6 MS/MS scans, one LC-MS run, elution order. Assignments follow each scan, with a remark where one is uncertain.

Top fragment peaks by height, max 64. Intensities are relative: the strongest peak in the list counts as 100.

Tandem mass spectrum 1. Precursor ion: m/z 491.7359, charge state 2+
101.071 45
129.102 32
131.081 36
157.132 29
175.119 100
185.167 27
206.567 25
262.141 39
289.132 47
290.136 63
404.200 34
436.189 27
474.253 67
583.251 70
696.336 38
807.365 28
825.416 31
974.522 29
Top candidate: SAQIFC(pam)DK
Confidence: 90%
Modifications: propionamide on C6 | Protein match: HPr kinase/phosphorylase (hprK, A0A4V1GMG9) | Position in protein: 295-302 | Species: Eubacterium maltosivorans | Neutral mass: 981.457 Da
Peak labels: 262.14 (y2), 436.19 (y3), 583.25 (y4), 696.34 (y5), 129.10 (y1-H2O), 807.37 (y6-NH3), 131.08 (a2), 101.07 (immonium Q)

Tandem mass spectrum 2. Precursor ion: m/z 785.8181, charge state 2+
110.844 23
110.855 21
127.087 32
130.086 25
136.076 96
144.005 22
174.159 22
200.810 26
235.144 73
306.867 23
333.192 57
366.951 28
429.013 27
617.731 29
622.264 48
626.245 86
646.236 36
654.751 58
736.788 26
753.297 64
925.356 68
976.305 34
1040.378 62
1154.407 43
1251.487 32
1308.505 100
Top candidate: VYGPNDGDMC(pam)DWK
Confidence: 75%
Neutral mass: 1569.622 Da
Peak labels: 333.19 (y2), 622.26 (y4), 753.30 (y5), 925.36 (y7), 1040.38 (y8), 1154.41 (y9), 1251.49 (y10), 626.25 (y10²⁺), 1308.51 (y11), 654.75 (y11²⁺), 130.09 (y1-NH3), 617.73 (y10-NH3²⁺), 646.24 (y11-NH3²⁺), 235.14 (a2), 136.08 (immonium Y)

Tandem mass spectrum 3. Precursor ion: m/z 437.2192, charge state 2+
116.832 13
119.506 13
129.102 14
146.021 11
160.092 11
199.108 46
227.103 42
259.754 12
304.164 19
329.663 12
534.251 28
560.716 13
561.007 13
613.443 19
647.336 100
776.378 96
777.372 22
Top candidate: PELTEER
Confidence: 98%
Modifications: none | Protein match: Ribosome-recycling factor (frr, A0A2A5TA57) | Position in protein: 103-109 | Species: Eubacterium maltosivorans | Neutral mass: 872.424 Da
Peak labels: 304.16 (y2), 534.25 (y4), 647.34 (y5), 776.38 (y6), 227.10 (b2), 199.11 (a2)

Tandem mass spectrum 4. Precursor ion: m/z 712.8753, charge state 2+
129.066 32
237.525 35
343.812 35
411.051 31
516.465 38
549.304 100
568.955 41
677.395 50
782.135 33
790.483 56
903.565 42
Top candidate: GADDYLIKPFSAK
Confidence: 90%
Modifications: none | Protein match: Stage 0 sporulation protein A homolog (CPZ25_001670, A0A4P9C3X5) | Position in protein: 94-106 | Species: Eubacterium maltosivorans | Neutral mass: 1423.736 Da
Peak labels: 549.30 (y5), 677.40 (y6), 790.48 (y7), 903.57 (y8), 129.07 (b2)

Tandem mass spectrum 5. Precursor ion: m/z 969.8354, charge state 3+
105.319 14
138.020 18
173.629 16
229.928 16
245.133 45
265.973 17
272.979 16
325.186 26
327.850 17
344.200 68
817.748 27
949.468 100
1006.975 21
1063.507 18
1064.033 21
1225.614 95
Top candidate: MLVIPNIIDPSVPIGRDDSENVEVER with an M+1 precursor
Confidence: 60%
Neutral mass: 2906.484 Da (M+1 peak)
Peak labels: 949.47 (y17²⁺), 1006.98 (y18²⁺), 1225.61 (y22²⁺), 245.13 (b2), 344.20 (b3), 325.19 (int. IPN)

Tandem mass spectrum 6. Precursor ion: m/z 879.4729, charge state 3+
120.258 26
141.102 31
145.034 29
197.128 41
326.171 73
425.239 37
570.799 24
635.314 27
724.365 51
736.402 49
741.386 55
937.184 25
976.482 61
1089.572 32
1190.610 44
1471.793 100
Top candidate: QSAVNAGIPVEVPALTLNNLC(pam)GSGLK
Confidence: 35%
Neutral mass: 2635.397 Da
Peak labels: 635.31 (y6), 976.48 (y9), 1089.57 (y10), 1190.61 (y11), 1471.79 (y14), 736.40 (y14²⁺), 741.39 (b8), 724.37 (b8-NH3), 197.13 (int. PV), 326.17 (int. PVE), 425.24 (int. PVEV)

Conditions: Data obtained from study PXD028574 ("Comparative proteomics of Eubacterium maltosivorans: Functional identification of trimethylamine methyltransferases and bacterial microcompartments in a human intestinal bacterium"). The analysed material came from Eubacterium maltosivorans. Experimental condition: material: cells; medium: basal medium with 2.5 g/L peptone and 2.5 g/L yeast extract; time: late exponential phase. For digestion, trypsin was used. How were the spectra acquired? On Orbitrap Exploris 480, using HCD.